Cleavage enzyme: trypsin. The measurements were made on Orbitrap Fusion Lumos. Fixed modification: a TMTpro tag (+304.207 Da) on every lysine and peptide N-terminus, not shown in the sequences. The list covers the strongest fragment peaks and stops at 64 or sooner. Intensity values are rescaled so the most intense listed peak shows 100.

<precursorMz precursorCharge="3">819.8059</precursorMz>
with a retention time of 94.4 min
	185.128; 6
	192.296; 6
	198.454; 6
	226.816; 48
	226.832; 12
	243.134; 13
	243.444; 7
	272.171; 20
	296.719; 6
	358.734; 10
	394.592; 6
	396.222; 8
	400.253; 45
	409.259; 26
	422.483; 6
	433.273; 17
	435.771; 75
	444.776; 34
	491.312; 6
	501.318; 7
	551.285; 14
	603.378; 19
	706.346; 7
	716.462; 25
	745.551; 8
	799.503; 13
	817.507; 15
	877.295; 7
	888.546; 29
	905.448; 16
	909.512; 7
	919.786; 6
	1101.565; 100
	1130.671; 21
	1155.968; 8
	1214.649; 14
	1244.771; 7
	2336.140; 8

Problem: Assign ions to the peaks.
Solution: 272.17 = y2 +PR; 706.35 = y6; 905.45 = y8 +AQ; 1101.57 = y10 +PV; 551.29 = y10^2; 1214.65 = y11 +L; 433.27 = b1 +Q; 603.38 = b3 +LG; 716.46 = b4 +I; 817.51 = b5 +T; 888.55 = b6 +A; 1130.67 = b8 +LE; 799.50 = b5-H2O; 185.13 = int(AL); 243.13 = int(LE); 396.22 = int(PVAQ)

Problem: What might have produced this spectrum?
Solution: QLGITALELLPVAQFASEPR (secure, 99%)

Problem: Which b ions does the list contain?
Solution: b1, b3, b4, b5, b6 and b8.

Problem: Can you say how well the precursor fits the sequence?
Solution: By calculation the m/z is 819.8061, which means an error of -0.2 ppm.

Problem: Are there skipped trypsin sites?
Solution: No missed sites.